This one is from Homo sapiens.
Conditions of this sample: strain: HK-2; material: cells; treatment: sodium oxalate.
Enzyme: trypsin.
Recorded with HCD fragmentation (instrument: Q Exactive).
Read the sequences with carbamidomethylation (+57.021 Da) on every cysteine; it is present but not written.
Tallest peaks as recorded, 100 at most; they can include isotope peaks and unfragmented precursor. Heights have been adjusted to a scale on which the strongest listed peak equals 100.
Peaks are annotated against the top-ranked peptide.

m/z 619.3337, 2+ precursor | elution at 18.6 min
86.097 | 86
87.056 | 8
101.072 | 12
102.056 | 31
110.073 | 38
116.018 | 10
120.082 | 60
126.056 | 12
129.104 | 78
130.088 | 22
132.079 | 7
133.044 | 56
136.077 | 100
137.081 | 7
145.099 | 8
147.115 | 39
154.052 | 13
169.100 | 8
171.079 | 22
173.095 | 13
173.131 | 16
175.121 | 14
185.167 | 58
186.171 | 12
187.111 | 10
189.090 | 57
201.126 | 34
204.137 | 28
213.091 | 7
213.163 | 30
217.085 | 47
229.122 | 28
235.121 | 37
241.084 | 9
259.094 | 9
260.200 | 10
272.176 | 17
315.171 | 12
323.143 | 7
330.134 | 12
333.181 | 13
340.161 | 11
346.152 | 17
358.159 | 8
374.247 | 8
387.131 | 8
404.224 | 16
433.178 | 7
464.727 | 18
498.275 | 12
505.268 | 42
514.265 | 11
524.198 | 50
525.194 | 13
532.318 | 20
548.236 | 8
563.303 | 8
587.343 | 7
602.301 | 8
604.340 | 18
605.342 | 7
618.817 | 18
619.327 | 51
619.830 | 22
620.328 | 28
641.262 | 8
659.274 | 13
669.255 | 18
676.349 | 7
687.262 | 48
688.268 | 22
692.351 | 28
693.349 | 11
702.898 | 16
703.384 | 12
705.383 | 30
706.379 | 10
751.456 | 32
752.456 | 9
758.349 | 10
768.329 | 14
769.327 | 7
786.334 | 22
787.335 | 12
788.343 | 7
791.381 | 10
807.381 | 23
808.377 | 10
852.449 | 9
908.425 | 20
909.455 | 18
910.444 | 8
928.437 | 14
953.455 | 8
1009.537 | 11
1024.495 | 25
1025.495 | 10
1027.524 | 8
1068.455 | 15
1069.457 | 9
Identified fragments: 86.097 is imm L/I, 102.056 is imm E, 110.073 is imm H, 129.104 is y1-H2O, 130.088 is y1-NH3, 147.115 is y1, 201.126 is a2, 229.122 is b2, 260.200 is y2, 358.159 is b3, 505.268 is y9 2+, 619.327 is precursor 2+, 619.830 is precursor 2+ iso1, 620.328 is precursor 2+ iso2, 751.456 is y7, 752.456 is y7 iso1, 1009.537 is y9
First choice: VEEEPGIHSLK
Chance of being right: 0.45
Also possible: other - 0.55
Precursor neutral mass: 1236.653 Da